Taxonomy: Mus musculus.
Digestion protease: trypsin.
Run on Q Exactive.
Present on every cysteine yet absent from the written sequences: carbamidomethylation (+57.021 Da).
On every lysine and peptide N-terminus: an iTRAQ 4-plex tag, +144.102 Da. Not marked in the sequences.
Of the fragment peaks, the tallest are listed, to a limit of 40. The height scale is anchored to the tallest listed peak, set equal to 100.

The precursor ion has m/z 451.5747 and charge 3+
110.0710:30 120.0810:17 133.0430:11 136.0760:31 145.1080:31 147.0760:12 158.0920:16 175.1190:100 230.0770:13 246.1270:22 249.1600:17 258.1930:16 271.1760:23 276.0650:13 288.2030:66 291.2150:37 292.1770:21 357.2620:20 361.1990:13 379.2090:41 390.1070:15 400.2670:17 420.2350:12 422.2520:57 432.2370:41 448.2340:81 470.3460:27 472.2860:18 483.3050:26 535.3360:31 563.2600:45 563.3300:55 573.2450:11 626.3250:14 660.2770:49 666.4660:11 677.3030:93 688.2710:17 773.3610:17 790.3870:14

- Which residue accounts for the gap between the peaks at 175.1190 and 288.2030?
  Peak-to-peak difference 113.0840; matches leucine or isoleucine (L/I), residue mass 113.0841.

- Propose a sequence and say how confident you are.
  FSALLNDCIR (0.99)

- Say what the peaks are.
  y1 +R 175.1190 | y2 +I 288.2030 | y3 +C 448.2340 | y4 +D 563.2600 | y5 +N 677.3030 | y6 +L 790.3870 | b1 +F 292.1770 | b2 +S 379.2090 | b4 +AL 563.3300 | y1-NH3 158.0920 | y2-NH3 271.1760 | y5-NH3 660.2770 | y6-NH3 773.3610 | b2-H2O 361.1990 | b3-H2O 432.2370 | a3 422.2520 | a4 535.3360 | ND internal 230.0770 | DC internal 276.0650 | NDC internal 390.1070 | immonium F 120.0810 | immonium C(cam) 133.0430 | whole tag 145.1080